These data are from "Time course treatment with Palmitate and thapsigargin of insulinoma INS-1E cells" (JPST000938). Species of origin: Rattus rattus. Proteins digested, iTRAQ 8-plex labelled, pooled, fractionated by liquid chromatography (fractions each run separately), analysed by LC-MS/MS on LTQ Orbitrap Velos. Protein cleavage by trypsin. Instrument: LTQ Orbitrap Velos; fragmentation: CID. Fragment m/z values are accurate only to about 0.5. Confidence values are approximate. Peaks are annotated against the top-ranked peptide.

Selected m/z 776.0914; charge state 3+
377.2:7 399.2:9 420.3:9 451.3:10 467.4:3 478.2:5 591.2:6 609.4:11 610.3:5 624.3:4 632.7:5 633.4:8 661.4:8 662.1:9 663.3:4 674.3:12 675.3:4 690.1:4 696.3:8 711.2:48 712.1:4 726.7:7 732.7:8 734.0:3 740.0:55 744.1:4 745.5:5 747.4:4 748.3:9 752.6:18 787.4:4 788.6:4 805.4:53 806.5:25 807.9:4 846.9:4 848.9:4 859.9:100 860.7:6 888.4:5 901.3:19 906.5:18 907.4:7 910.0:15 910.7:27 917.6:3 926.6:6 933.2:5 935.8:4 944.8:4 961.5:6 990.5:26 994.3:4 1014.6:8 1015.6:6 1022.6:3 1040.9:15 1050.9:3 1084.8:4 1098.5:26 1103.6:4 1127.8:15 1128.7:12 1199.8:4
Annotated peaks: 609.4 is y5 | 805.4 is y7 | 906.5 is y8 | 1199.8 is y11 | 420.3 is b1 | 788.6 is b5 | 451.3 is b6++ | 1014.6 is b7 | 1127.8 is b8 | 633.4 is b9++ | 661.4 is b10++ | 711.2 is b11++ | 859.9 is b14++ | 910.0 is b15++ | 990.5 is b16++ | 1040.9 is b17++ | 1098.5 is b18++ | 787.4 is y7-H2O | 752.6 is b12-H2O++ | 901.3 is b15-H2O++ | 610.3 is y5 13C | 806.5 is y7 13C | 907.4 is y8 13C | 1015.6 is b7 13C | 1128.7 is b8 13C
Likeliest peptide: (itraq8)-DLGPTLLIHGVTPVTC(cam)TDL (confidence 99%)
Molecular formula: C96[13C]7H172N25[15N]O32S
Mass error: -1.4 ppm
Intensity explained: 63%
Backbone bonds with an ion: 14 of 18
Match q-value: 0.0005
Protein: Solute carrier family 12 member 9 (Slc12a9, Q66HR0)
Order not shown by the fragments: L2-T5, P13-V14